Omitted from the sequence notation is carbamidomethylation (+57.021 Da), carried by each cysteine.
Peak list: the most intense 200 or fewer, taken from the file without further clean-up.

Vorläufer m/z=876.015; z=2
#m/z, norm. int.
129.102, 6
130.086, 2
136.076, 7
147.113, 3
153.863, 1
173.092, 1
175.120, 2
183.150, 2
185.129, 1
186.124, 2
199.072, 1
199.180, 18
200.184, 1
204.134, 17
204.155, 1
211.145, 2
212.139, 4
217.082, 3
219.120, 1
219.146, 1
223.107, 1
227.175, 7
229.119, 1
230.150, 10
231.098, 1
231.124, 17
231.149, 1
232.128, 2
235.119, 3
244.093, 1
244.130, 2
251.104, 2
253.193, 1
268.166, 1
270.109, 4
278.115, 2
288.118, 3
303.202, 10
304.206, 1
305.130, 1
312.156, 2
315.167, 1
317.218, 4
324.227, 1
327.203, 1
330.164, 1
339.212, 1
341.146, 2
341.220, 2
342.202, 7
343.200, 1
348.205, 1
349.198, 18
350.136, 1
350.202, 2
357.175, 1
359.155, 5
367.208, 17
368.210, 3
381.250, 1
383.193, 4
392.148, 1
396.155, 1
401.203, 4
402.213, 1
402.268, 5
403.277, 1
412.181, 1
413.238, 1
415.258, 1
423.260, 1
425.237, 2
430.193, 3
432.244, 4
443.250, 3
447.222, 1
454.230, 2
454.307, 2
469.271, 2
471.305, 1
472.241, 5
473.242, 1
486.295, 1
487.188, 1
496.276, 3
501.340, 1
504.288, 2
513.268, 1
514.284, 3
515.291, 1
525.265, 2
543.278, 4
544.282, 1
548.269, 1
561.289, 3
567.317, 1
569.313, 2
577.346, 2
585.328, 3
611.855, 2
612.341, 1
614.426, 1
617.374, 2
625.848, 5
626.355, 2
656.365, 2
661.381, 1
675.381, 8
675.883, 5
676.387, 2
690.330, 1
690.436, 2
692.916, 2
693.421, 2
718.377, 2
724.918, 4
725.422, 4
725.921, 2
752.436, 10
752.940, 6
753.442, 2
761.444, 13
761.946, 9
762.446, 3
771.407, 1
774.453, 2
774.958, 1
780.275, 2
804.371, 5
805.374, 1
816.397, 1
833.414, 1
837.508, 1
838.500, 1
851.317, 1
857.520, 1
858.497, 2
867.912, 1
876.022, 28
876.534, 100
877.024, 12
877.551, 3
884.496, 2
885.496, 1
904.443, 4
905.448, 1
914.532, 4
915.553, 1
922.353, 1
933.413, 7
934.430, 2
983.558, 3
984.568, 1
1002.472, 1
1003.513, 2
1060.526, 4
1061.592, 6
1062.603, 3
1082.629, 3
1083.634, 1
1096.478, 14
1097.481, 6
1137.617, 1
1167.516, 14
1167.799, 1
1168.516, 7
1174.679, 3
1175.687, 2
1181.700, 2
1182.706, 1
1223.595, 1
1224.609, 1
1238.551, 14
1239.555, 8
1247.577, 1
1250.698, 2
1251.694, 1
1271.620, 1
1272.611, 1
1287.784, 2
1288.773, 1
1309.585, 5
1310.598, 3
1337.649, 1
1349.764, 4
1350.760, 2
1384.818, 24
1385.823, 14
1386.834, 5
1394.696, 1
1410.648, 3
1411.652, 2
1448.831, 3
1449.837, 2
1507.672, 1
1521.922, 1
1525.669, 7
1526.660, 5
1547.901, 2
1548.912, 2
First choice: TKHPILFGGGELVVVGK (confidence 0.99)
Modifications: none
Share of listed intensity explained: 42%
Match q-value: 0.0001
Taxon: Psylliodes chrysocephalus
Neutral mass: 1750.015 Da
Order not shown by the fragments: T1-K2, G9-E11
Fragment annotation: y1-H2O (129.102); y1-NH3 (130.086); y1 (147.113); internal PI-CO (183.150); y2-H2O (186.124); y2 (204.134); internal PI (211.145); b2-H2O (212.139); b2 (230.150); internal HP (235.119); internal GGE (244.093); y3 (303.202); y3 iso1 (304.206); internal PIL (324.227); a3 (339.212); internal HPI (348.205); b3-H2O (349.198); b3-H2O iso1 (350.202); internal GGEL (357.175); b3 (367.208); b3 iso1 (368.210); y4 (402.268); b10-NH3 2+ (496.276); y5 (501.340); b11 2+ (569.313); b5 (577.346); y6 (614.426); b12 2+ (625.848); b12 2+ iso1 (626.355); b13 2+ (675.381); b13 2+ iso1 (675.883); b13 2+ iso2 (676.387); b6 (690.436); y14 2+ (692.916); y14 2+ iso1 (693.421); b14 2+ (724.918); b14 2+ iso1 (725.422); b14 2+ iso2 (725.921); y15-H2O 2+ (752.436); y15-H2O 2+ iso1 (752.940); y15-H2O 2+ iso2 (753.442); y15 2+ (761.444); y15 2+ iso1 (761.946); y15 2+ iso2 (762.446); b15 2+ (774.453); b15 2+ iso1 (774.958); b7 (837.508); y9 (857.520); prec 2+ (876.022); y10 (914.532); y11 (1061.592); y11 iso1 (1062.603); b11 (1137.617); y12 (1174.679); y12 iso1 (1175.687); b12 (1250.698); b12 iso1 (1251.694); y13 (1287.784); b13 (1349.764); b13 iso1 (1350.760); y14 (1384.818); y14 iso1 (1385.823); y14 iso2 (1386.834); b14 (1448.831); b14 iso1 (1449.837); b15 (1547.901); b15 iso1 (1548.912)
Likely co-fragmented peptide: LIDTAAAYENEEDIGK (2+, m/z 876.42): b2 (227.175); y3 (317.218); b3 (342.202); y4 (432.244); b4 (443.250); b5 (514.284); y5 (561.289); b6 (585.328); b7 (656.365); y6 (690.330); y7 (804.371); y8 (933.413); y9 (1096.478); y10 (1167.516); y11 (1238.551); y12 (1309.585); y13 (1410.648); y14 (1525.669)

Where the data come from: The specimen is from Psylliodes chrysocephalus. Sample details: material: whole body, adult females (pool of 4). The peptides come from proteins digested with trypsin. Fragmentation: HCD; instrument: Q Exactive.